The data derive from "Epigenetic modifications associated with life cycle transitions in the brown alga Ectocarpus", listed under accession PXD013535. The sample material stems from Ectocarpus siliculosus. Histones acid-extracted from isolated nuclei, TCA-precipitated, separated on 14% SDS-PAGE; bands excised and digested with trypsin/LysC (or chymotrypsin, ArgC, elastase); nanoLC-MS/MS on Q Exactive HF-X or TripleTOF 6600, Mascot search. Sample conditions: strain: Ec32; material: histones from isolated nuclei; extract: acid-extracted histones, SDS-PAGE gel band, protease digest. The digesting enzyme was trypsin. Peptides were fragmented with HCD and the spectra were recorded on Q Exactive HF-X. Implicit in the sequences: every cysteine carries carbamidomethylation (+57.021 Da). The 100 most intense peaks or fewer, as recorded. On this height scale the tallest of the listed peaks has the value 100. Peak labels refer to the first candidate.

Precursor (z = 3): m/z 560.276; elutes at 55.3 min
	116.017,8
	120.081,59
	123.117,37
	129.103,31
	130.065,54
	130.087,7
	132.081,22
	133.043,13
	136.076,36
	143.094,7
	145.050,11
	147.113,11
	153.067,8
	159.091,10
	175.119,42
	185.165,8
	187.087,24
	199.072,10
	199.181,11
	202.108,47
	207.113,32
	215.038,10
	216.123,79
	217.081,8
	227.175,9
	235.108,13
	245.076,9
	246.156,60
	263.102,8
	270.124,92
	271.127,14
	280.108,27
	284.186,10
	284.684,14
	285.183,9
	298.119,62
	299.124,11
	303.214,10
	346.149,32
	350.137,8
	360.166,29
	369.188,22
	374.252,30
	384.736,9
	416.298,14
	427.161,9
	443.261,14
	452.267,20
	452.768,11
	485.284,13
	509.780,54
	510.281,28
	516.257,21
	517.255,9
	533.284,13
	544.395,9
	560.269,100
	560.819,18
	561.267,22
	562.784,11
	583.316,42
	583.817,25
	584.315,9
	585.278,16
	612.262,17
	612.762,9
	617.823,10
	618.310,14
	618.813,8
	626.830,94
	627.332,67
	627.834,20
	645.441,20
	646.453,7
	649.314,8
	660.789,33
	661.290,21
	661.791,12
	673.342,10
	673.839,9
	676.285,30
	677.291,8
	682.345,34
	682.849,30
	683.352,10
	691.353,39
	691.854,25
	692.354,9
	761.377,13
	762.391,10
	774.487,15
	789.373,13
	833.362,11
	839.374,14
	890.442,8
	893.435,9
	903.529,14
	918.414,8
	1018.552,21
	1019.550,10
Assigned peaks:
imm(F) 120.08
y1-H2O 129.10
y1-NH3 130.09
y1 147.11
imm(W) 159.09
a2 270.12
a2 M+1 271.13
b2-H2O 280.11
b2 298.12
b2 M+1 299.12
y2 303.21
int SFD 350.14
y3 416.30
b3 427.16
y7-H2O^2 443.26
y7^2 452.27
y7^2 M+1 452.77
y8^2 509.78
y8^2 M+1 510.28
y4 544.40
y9^2 583.32
y9^2 M+1 583.82
y9^2 M+2 584.32
y10-H2O^2 617.82
y10^2 626.83
y10^2 M+1 627.33
y10^2 M+2 627.83
y5 645.44
y11-H2O^2 682.35
y11-H2O^2 M+1 682.85
y11-H2O^2 M+2 683.35
y11^2 691.35
y11^2 M+1 691.85
y11^2 M+2 692.35
y6 774.49
y7 903.53
y8 1018.55
y8 M+1 1019.55
Proposed peptide: (-17.03)-QWESFDEETKLRK
Estimated confidence: very strong
Also possible: none
Mods: cyclisation to pyroglutamate on the N-terminus | Molecular formula: C75H111N19O25 | Intensity explained: 45% | Backbone bonds with an ion: 11 of 12 | Organism: Ectocarpus siliculosus | Measured neutral mass: 1677.806 Da